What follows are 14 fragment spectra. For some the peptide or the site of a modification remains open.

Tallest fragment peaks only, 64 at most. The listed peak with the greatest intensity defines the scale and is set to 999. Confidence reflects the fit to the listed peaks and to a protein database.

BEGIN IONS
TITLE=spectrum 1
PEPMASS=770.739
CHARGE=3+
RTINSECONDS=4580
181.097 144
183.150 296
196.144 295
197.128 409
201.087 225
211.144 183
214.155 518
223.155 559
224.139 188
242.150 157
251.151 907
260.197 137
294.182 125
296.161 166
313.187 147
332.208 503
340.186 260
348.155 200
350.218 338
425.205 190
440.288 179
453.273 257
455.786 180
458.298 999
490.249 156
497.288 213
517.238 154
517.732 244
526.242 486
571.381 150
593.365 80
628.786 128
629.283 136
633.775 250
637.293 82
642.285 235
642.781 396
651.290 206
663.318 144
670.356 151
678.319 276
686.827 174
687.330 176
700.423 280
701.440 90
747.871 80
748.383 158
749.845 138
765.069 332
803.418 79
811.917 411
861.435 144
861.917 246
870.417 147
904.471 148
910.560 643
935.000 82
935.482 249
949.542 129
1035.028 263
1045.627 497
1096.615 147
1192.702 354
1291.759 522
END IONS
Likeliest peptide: QLAEFVPLDYSVPIEIPTIK + a calcium ion in place of two protons (+37.947 Da) (site open), 0.40; or something unlisted, 0.60
Labelled peaks:
* 458.30 = y4+
* 910.56 = y8+
* 214.16 = a2+
* 811.92 = y14++
* 700.42 = y6+
* 1035.03 = y18++
* 340.19 = internal-PIE
* 453.27 = internal-PIEI
* 348.16 = internal-AEF
* 425.21 = b4-NH3+
* 224.14 = b2-H2O+
* 455.79 = y8++
* 440.29 = y4-H2O+
* 296.16 = b3-NH3+
* 242.15 = b2+
* 670.36 = b6-H2O+
* 571.38 = y5+
* 313.19 = b3+
* 260.20 = y2+

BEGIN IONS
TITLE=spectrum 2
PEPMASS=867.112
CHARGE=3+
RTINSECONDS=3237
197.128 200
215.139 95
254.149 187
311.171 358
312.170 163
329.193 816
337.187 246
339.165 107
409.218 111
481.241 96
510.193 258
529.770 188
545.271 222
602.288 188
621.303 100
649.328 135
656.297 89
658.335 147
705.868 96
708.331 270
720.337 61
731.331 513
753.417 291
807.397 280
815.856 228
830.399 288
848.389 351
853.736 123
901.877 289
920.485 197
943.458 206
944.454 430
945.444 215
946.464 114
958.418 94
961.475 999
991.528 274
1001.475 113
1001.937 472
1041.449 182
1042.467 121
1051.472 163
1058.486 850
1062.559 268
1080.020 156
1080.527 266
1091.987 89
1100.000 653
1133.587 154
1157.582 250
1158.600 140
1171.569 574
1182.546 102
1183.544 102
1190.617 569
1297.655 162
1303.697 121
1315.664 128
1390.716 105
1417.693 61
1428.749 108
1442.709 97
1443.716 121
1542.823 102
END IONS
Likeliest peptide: EGDAHPLGALPVGTLINNVESE(cam)PGR, 0.45; or EGDAHPLGALPVGTLINNVE(cam)SEPGR, 0.25; or something unlisted, 0.30
Same sequence; the site is what is uncertain.
Labelled peaks for the leading candidate:
* 961.48 = b10+
* 1058.49 = y9+
* 329.19 = y3+
* 1171.57 = y10+
* 731.33 = y6+
* 848.39 = b9+
* 830.40 = y7+
* 510.19 = b5+
* 943.46 = b10-H2O+
* 197.13 = internal-PV
* 529.77 = b11++
* 602.29 = y5+
* 254.15 = internal-PVG
* 1041.45 = y9-NH3+
* 312.17 = y3-NH3+
* 1297.66 = b14-H2O+
* 658.34 = b14++
* 649.33 = b14-H2O++
* 1315.66 = b14+
* 1428.75 = b15+
* 705.87 = b15-H2O++
* 481.24 = b10++
* 215.14 = internal-TL
* 720.34 = b7+

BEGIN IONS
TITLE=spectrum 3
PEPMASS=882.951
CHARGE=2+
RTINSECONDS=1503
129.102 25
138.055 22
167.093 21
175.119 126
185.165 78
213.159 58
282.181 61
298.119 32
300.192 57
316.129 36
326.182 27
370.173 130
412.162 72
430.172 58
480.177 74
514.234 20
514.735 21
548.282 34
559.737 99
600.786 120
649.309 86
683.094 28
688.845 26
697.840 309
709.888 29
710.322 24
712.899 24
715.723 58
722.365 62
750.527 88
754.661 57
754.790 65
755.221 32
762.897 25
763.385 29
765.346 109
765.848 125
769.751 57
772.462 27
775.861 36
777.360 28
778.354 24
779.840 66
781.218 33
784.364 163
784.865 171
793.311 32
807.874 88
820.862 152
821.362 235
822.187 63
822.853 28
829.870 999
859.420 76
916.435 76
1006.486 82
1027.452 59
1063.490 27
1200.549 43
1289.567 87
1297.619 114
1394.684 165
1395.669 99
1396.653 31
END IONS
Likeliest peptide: VLSAPPH(cam)FHFGQTNR, 0.70; or VLSAPPHFH(cam)FGQTNR, 0.05; or something unlisted, 0.25
Same sequence; the site is what is uncertain.
Labelled peaks for the leading candidate:
* 697.84 = y11++
* 1394.68 = y11+
* 175.12 = y1+
* 600.79 = y9++
* 1297.62 = y10+
* 649.31 = y10++
* 1006.49 = y8+
* 185.17 = a2+
* 859.42 = y7+
* 722.37 = y6+
* 282.18 = b3-H2O+
* 213.16 = b2+
* 300.19 = b3+
* 1200.55 = y9+
* 688.85 = y11-H2O++

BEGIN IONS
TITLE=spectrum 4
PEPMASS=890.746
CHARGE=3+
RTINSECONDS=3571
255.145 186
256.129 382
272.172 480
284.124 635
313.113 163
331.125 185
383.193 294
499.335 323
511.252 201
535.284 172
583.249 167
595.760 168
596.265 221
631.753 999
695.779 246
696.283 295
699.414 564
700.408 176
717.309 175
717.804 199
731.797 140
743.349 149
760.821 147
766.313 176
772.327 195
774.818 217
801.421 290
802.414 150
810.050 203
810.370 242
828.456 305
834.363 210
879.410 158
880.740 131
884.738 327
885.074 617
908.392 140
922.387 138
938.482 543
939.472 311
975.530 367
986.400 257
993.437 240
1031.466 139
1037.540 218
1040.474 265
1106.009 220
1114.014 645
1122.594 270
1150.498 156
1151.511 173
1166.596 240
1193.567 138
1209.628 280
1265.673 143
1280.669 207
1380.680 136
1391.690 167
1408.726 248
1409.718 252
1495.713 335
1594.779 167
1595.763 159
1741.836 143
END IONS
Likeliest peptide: GGESIFGQLYGDQASFFEAEKVPR and a calcium ion in place of two protons (+37.947 Da), position not fixed by the fragments, 0.90
Labelled peaks:
* 1114.01 = y19++
* 885.07 = p-NH3+++
* 699.41 = y6+
* 272.17 = y2+
* 975.53 = y8+
* 884.74 = p-H2O+++
* 499.34 = y4+
* 828.46 = y7+
* 1209.63 = y10+
* 1122.59 = y9+
* 1040.47 = y18++
* 1409.72 = y12+ M+1
* 1408.73 = y12+
* 1280.67 = y11+
* 255.15 = y2-NH3+
* 331.13 = b4+
* 1391.69 = y12-NH3+
* 313.11 = b4-H2O+
* 1150.50 = b21++
* 1031.47 = y18-H2O++

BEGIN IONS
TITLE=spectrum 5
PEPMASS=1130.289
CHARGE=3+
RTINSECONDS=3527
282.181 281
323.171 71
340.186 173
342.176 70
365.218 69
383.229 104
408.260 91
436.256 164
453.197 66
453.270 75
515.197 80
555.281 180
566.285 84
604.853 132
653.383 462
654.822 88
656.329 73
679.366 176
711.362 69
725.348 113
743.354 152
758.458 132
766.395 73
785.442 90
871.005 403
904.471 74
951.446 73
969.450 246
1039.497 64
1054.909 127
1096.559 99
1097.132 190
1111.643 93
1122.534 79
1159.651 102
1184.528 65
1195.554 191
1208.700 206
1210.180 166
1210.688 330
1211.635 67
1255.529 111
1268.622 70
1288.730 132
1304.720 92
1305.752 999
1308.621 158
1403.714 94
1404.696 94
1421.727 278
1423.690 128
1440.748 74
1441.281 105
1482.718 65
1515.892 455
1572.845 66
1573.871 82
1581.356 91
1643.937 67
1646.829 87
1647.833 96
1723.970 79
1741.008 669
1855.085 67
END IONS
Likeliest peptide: (cam)-GIPLATGDTSPEPELLPGAPLPPPKEVINGNIK, 0.35; or something unlisted, 0.65
Labelled peaks:
* 1305.75 = y12+
* 1741.01 = y17+
* 653.38 = y12++
* 1515.89 = y14+
* 871.01 = y17++
* 1210.69 = y23++ M+1
* 282.18 = internal-PLA
* 1208.70 = y11+
* 1097.13 = y21++
* 555.28 = internal-PLATGD
* 679.37 = internal-PEPELL
* 340.19 = internal-PEL
* 1210.18 = y23++
* 436.26 = internal-PGAPL
* 758.46 = y14++
* 1288.73 = y12-NH3+
* 604.85 = y11++
* 383.23 = internal-PLAT
* 1111.64 = y10+
* 1581.36 = y31++
* 785.44 = y15-NH3++
* 566.29 = internal-PEPEL
* 1723.97 = y17-NH3+
* 453.27 = internal-PELL
* 1440.75 = y28++
* 323.17 = internal-PGAP
* 1643.94 = y16+
* 1572.85 = y31-NH3++
* 453.20 = internal-PEPE

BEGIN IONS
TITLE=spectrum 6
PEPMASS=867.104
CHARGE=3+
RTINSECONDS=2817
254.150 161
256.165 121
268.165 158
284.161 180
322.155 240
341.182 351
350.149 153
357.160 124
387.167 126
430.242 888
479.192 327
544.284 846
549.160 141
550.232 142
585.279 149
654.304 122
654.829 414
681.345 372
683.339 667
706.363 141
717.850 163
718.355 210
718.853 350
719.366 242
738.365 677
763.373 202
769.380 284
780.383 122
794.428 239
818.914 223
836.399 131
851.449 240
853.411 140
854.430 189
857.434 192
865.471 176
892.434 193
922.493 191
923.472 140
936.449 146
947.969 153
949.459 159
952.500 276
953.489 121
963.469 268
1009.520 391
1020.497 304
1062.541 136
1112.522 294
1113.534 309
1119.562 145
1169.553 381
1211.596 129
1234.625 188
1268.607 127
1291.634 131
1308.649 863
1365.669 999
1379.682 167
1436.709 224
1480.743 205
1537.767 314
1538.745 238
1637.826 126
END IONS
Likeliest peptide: KVWYEWAVTAPVC(cam)SAIH(cam)NPTGR, 0.70; or something unlisted, 0.30
Labelled peaks:
* 1365.67 = y12+
* 430.24 = y4+
* 544.28 = y5+
* 738.37 = y6+
* 683.34 = y12++
* 1009.52 = y9+
* 1169.55 = y10+
* 718.85 = y13++
* 479.19 = internal-WYE
* 1537.77 = y14+
* 769.38 = y14++
* 963.47 = b7+
* 322.16 = internal-WY-CO
* 851.45 = y7+
* 1436.71 = y13+
* 818.91 = y15++
* 892.43 = b6+
* 922.49 = y8+
* 854.43 = y16++
* 1234.63 = b10+
* 268.17 = internal-APV
* 350.15 = internal-WY
* 585.28 = y10++
* 550.23 = internal-YEWA
* 706.36 = b5+
* 1062.54 = b8+
* 1268.61 = y11+
* 387.17 = internal-EWA
* 357.16 = internal-PVC(cam)

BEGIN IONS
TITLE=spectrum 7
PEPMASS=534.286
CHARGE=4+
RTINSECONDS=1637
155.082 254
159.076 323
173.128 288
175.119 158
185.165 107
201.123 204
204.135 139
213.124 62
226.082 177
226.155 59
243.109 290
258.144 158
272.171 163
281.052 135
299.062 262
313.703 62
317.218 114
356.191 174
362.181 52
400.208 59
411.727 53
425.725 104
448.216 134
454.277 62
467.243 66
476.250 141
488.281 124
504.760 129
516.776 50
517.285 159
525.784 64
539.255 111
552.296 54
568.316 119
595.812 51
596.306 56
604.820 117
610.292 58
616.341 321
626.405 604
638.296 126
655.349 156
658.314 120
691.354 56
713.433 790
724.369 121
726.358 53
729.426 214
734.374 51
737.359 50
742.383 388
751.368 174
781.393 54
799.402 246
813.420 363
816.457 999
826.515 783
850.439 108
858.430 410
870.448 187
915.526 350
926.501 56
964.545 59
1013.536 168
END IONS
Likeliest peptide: SAVADKH(cam)ELLSLASSNHLGK, 0.25; or SAVADKHE(cam)LLSLASSNHLGK, 0.20; or SAVADK(cam)HELLSLASSNHLGK, 0.15; or SAVAD(cam)KHELLSLASSNHLGK, 0.10; or something unlisted, 0.30
Same sequence; the site is what is uncertain.
Labelled peaks for the leading candidate:
* 742.38 = y7+
* 813.42 = y8+
* 159.08 = b2+
* 1013.54 = y10+
* 258.14 = b3+
* 655.35 = y6+
* 204.14 = y2+
* 448.22 = b8++
* 504.76 = b9++
* 724.37 = y7-H2O+
* 568.32 = y5+
* 604.82 = b11++
* 317.22 = y3+
* 454.28 = y4+
* 926.50 = y9+
* 596.31 = b11-NH3++
* 552.30 = b10-H2O++
* 595.81 = b11-H2O++

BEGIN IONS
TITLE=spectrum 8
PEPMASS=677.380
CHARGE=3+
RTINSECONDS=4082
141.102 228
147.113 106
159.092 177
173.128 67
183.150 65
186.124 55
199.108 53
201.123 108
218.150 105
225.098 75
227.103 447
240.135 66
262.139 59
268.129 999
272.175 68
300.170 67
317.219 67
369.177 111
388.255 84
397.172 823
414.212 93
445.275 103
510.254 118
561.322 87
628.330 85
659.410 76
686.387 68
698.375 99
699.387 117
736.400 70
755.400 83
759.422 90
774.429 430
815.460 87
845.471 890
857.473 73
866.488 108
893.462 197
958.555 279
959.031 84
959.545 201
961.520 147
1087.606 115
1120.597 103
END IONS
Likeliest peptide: IWNVH(cam)SVLNVLHSLVDK, 0.70; or something unlisted, 0.30
Labelled peaks:
* 893.46 = b7+
* 159.09 = imm. W
* 147.11 = y1+
* 1120.60 = b9+
* 698.38 = y6+
* 414.21 = b3+
* 759.42 = y13++
* 561.32 = y5+
* 857.47 = y15-NH3++
* 272.18 = a2+
* 300.17 = b2+
* 262.14 = y2+

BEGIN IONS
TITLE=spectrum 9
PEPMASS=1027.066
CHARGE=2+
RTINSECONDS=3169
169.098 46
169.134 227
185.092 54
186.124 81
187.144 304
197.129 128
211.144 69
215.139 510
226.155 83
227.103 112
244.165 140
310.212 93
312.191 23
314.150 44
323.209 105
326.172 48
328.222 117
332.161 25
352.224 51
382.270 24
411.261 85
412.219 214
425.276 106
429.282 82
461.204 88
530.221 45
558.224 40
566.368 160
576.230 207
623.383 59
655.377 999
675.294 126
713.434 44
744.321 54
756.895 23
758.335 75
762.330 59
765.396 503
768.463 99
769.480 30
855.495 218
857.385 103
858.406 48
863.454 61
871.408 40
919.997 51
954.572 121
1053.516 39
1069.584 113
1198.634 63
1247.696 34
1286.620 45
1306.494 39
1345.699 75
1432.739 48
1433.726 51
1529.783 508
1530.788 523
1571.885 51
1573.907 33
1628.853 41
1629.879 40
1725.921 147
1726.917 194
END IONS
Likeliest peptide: TLLPVPSFEDVSIPEK(cam)PK, 0.90
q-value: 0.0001
Order not fixed by the main ion series: T1-L2, P14-E15, P17-K18
Labelled peaks:
* 655.38 = y5+
* 1530.79 = y13+ M+1
* 215.14 = b2+
* 1529.78 = y13+
* 765.40 = y13++
* 187.14 = a2+
* 855.50 = b8+
* 412.22 = internal-PEK(cam)
* 576.23 = internal-PSFED
* 1726.92 = y15+ M+1
* 1725.92 = y15+
* 244.17 = y2+
* 197.13 = b2-H2O+
* 675.29 = internal-PSFEDV
* 954.57 = y8+
* 328.22 = b3+
* 1069.58 = y9+
* 227.10 = internal-PE
* 425.28 = b4+
* 768.46 = y6+
* 310.21 = b3-H2O+
* 461.20 = internal-PSFE
* 226.16 = y2-H2O+
* 429.28 = y3+
* 1345.70 = y11+
* 211.14 = internal-LP
* 1198.63 = b11+
* 863.45 = y15++
* 185.09 = internal-PS
* 920.00 = y16++
* 1432.74 = y12+
* 314.15 = internal-PSF-H2O
* 1628.85 = y14+
* 332.16 = internal-PSF

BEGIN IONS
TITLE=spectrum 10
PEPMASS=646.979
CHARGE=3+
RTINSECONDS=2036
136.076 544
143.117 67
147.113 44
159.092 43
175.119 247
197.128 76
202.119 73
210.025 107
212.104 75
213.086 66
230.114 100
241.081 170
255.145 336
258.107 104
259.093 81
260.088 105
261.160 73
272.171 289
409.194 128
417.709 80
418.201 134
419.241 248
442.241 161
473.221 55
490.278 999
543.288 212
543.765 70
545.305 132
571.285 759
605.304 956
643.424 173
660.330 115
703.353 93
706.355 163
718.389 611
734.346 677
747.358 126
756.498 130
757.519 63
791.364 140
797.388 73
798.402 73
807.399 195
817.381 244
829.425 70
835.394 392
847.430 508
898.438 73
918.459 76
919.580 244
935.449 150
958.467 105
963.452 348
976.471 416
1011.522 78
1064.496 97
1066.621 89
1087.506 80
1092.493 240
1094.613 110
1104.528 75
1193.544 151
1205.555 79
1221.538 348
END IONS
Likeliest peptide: (cam)-RLDEYTQEEIDAFPR, 0.65; or RLD(cam)EYTQEEIDAFPR, 0.10; or something unlisted, 0.25
Same sequence; the site is what is uncertain.
Labelled peaks for the leading candidate:
* 490.28 = y4+
* 605.30 = y5+
* 571.29 = b4+
* 734.35 = b5+
* 718.39 = y6+
* 136.08 = imm. Y
* 847.43 = y7+
* 976.47 = y8+
* 835.39 = b6+
* 1221.54 = b9+
* 963.45 = b7+
* 255.15 = y2-NH3+
* 272.17 = y2+
* 419.24 = y3+
* 175.12 = y1+
* 817.38 = b6-H2O+
* 1092.49 = b8+
* 543.29 = a4+
* 807.40 = a6+
* 241.08 = internal-EE-H2O
* 706.36 = a5+
* 442.24 = b3+
* 1193.54 = a9+
* 418.20 = b6++
* 409.19 = b6-H2O++
* 958.47 = y8-H2O+
* 258.11 = internal-QE
* 230.11 = internal-TQ
* 1064.50 = a8+
* 259.09 = internal-EE
* 1087.51 = y9-NH3+
* 212.10 = internal-TQ-H2O
* 1104.53 = y9+
* 202.12 = internal-TQ-CO
* 543.77 = y9-H2O++
* 829.43 = y7-H2O+
* 473.22 = b7-H2O++

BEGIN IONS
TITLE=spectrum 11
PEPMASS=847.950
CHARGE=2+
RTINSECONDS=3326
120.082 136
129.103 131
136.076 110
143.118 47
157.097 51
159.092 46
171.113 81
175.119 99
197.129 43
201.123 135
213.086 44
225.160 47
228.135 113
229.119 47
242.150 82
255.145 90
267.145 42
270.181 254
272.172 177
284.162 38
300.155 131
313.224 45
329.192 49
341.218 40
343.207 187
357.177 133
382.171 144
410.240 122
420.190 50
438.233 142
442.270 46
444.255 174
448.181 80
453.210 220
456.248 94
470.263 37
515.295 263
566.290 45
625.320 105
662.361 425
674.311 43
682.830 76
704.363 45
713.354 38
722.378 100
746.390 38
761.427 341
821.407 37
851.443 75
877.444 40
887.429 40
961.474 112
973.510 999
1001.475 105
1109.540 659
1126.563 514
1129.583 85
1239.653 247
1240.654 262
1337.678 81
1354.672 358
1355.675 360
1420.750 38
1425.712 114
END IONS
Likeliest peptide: VGLADLH(ox)PDVFATAPR, 0.90
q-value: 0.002
Order not fixed by the main ion series: V1-G2, P8-D9
Labelled peaks:
* 973.51 = y9+
* 1109.54 = y10-NH3+
* 1126.56 = y10+
* 662.36 = y6+
* 1355.68 = y12+ M+1
* 1354.67 = y12+
* 761.43 = y7+
* 515.30 = y5+
* 1240.65 = y11+ M+1
* 270.18 = b3+
* 1239.65 = y11+
* 453.21 = internal-ADLH(ox)
* 343.21 = y3+
* 272.17 = y2+
* 444.26 = y4+
* 382.17 = internal-DLH(ox)
* 438.23 = b5-H2O+
* 120.08 = imm. F
* 201.12 = internal-DL-CO
* 357.18 = internal-GLAD
* 300.16 = internal-LAD
* 129.10 = a2+
* 1425.71 = y13+
* 722.38 = b7+
* 175.12 = y1+
* 456.25 = b5+
* 255.15 = y2-NH3+
* 242.15 = internal-GLA
* 171.11 = internal-GL
* 157.10 = b2+
* 143.12 = internal-GL-CO
* 229.12 = internal-DL
* 313.22 = a4+
* 704.36 = b7-H2O+
* 213.09 = internal-PD
* 267.15 = internal-LH(ox)
* 341.22 = b4+
* 713.35 = y13++

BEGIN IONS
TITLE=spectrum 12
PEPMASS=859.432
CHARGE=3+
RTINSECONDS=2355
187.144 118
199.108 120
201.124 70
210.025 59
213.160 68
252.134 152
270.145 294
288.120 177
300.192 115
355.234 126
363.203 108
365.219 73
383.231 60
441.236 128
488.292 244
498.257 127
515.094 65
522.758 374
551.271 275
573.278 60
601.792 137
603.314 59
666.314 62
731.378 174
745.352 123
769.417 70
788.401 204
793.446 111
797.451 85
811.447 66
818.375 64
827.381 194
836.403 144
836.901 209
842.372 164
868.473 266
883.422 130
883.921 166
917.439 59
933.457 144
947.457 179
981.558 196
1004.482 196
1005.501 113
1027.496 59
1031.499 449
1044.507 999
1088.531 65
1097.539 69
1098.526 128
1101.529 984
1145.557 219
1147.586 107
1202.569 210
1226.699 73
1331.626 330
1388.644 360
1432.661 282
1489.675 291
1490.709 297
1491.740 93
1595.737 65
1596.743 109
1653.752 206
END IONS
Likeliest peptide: APTIETVVLYTGETPSE(cam)QDQGKR, 0.30; or APTIETVVLYTGE(cam)TPSEQDQGKR, 0.30; or APTIE(cam)TVVLYTGETPSEQDQGKR, 0.05; or something unlisted, 0.35
Same sequence; the site is what is uncertain.
Labelled peaks for the leading candidate:
* 1101.53 = y9+
* 1388.64 = y12+
* 1331.63 = y11+
* 270.15 = b3+
* 1489.68 = y13+
* 551.27 = y9++
* 488.29 = y4+
* 1145.56 = y20-NH3++
* 1202.57 = y10+
* 1004.48 = y8+
* 288.12 = internal-TGE
* 731.38 = y6+
* 883.92 = y15++ M+1
* 252.13 = b3-H2O+
* 601.79 = y10++
* 883.42 = y15++
* 441.24 = internal-PTIE
* 355.23 = a4+
* 745.35 = y13++
* 199.11 = internal-PT
* 300.19 = internal-TVV
* 793.45 = b8-H2O+
* 365.22 = b4-H2O+
* 201.12 = internal-TV
* 1097.54 = y19++
* 213.16 = internal-VL
* 811.45 = b8+
* 1088.53 = y19-H2O++
* 818.38 = y14-NH3++
* 666.31 = y11++
* 383.23 = b4+
* 603.31 = y5+
* 917.44 = y7+

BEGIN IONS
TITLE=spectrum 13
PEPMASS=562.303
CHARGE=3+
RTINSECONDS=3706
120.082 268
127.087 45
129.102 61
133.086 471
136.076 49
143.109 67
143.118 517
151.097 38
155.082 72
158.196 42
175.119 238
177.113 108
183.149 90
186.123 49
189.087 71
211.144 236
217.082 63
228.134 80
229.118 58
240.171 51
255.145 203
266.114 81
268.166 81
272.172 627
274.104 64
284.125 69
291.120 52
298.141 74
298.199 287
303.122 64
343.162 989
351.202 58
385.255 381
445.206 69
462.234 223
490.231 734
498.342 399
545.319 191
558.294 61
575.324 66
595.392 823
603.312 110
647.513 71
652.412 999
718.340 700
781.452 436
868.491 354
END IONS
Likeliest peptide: (cam)-IGDFIDVSEGPLIPR, 0.75; or something unlisted, 0.25
Labelled peaks:
* 652.41 = y6+
* 343.16 = b3+
* 595.39 = y5+
* 490.23 = b4+
* 718.34 = b6+
* 272.17 = y2+
* 143.12 = a1+
* 781.45 = y7+
* 498.34 = y4+
* 385.26 = y3+
* 868.49 = y8+
* 298.20 = y5++
* 120.08 = imm. F
* 175.12 = y1+
* 211.14 = internal-PL
* 462.23 = a4+
* 255.15 = y2-NH3+
* 603.31 = b5+
* 183.15 = internal-PL-CO
* 266.11 = internal-EGP-H2O
* 268.17 = internal-GPL
* 228.13 = b2+
* 155.08 = internal-GP
* 189.09 = internal-SE-CO
* 284.13 = internal-EGP
* 274.10 = internal-SEG
* 217.08 = internal-SE
* 229.12 = internal-ID
* 127.09 = internal-GP-CO

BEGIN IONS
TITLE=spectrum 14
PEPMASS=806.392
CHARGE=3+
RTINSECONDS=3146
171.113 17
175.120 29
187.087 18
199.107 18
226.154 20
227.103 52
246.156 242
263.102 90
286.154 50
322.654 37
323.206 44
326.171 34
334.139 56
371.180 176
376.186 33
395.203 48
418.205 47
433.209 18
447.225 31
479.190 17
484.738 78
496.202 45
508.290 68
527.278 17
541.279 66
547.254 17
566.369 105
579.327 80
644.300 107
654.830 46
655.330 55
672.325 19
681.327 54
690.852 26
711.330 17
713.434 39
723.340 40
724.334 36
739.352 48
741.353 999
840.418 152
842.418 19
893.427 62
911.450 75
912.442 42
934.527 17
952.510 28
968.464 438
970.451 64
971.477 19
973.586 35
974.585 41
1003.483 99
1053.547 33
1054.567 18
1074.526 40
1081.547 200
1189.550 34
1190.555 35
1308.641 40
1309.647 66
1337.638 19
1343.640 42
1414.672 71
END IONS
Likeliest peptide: (cam)-SIHLAC(cam)TAGIFDAYVPPEGDAR, 0.45; or SIH(cam)LAC(cam)TAGIFDAYVPPEGDAR, 0.25; or something unlisted, 0.30
Same sequence; the site is what is uncertain.
Labelled peaks for the leading candidate:
* 741.35 = y7+
* 968.46 = b9+
* 246.16 = y2+
* 1081.55 = b10+
* 371.18 = y7++
* 840.42 = b7+
* 644.30 = y6+
* 1003.48 = y9+
* 263.10 = internal-FD
* 579.33 = b5+
* 484.74 = b9++
* 911.45 = b8+
* 1414.67 = b13+
* 508.29 = b4+
* 541.28 = b10++
* 893.43 = b8-H2O+
* 334.14 = internal-FDA
* 227.10 = internal-PE
* 395.20 = b3+
* 739.35 = b6+
* 418.21 = y4+
* 496.20 = internal-PPEGD
* 1343.64 = b12+
* 723.34 = y7-H2O+
* 1074.53 = y10+
* 322.65 = y6++
* 724.33 = y7-NH3+
* 1190.56 = y11+ M+1
* 1189.55 = y11+
* 1053.55 = a10+
* 376.19 = internal-IFD
* 447.23 = b8-H2O++
* 175.12 = y1+
* 672.33 = b12++
* 433.21 = internal-GIFD
* 199.11 = internal-PE-CO
* 547.25 = y5+
* 171.11 = internal-GI

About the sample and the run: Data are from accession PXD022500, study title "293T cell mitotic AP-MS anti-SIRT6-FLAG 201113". Material from Homo sapiens was analysed. The study asks how SIRT6 and the anaphase-promoting complex (APC/C) regulate each other during mitosis. HEK293T cells stably expressing FLAG-tagged SIRT6 or an empty vector were arrested in mitosis with paclitaxel, and anti-FLAG immunoprecipitates were analysed by affinity purification mass spectrometry to find SIRT6 interaction partners. Experimental condition: strain: HEK293T; material: cells; treatment: paclitaxel (mitotic arrest); time: mitosis; medium: DMEM with 10% fetal bovine serum; extract: anti-FLAG immunoprecipitation, in-gel digest. Proteins were cut into peptides with trypsin. Instrument: Q Exactive HF; fragmentation: HCD.